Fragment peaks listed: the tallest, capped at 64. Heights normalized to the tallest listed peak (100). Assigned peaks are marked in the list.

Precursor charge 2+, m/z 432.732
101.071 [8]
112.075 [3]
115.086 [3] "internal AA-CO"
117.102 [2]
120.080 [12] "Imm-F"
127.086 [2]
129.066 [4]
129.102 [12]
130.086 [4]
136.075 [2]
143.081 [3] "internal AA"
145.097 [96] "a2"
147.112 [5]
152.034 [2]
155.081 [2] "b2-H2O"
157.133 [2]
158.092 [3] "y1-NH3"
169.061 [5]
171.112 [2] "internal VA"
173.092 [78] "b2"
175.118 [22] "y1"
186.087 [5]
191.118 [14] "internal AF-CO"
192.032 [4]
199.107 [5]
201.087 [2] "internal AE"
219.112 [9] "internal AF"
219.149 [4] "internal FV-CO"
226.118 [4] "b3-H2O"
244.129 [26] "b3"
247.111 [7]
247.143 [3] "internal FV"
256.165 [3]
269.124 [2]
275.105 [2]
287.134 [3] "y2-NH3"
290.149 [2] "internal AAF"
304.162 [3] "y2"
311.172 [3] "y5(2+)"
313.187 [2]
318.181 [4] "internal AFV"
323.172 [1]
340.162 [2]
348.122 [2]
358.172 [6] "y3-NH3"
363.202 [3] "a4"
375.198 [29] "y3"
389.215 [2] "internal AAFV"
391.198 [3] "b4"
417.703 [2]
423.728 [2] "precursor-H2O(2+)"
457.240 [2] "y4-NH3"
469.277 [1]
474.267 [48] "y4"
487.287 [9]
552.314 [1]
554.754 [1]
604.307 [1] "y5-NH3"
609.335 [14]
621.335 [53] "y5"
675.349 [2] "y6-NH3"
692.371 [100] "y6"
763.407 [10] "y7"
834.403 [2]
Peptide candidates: {"TAAFVAER": "99%"}
From protein: Amidohydrolase (CLOSTASPAR_05263, C0D7L6) | Protein's organism: [Clostridium] asparagiforme | Measured neutral mass: 863.449 Da | Residues whose order the peaks leave open: none

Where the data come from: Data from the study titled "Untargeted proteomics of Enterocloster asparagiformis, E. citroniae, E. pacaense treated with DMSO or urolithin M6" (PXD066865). Conditions of this sample: material: cell lysate; treatment: vehicle (DMSO); time: 4 h. The protease used was trypsin. The mass spectrometer was Orbitrap Fusion.